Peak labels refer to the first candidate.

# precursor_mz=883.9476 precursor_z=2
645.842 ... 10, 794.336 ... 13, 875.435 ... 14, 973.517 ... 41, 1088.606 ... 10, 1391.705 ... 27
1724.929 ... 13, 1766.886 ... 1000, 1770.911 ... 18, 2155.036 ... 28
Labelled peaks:
645.84 → y12++
1391.71 → y13 +T
794.34 → b7
875.44 → prec-NH3++
1766.89 → prec
ID: LFDTAMDTISQGGVRR (tentative, 60%)

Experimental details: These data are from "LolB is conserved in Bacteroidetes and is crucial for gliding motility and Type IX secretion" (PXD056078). Species of origin: Flavobacterium johnsoniae. Digest: trypsin. Spectra from timsTOF Pro.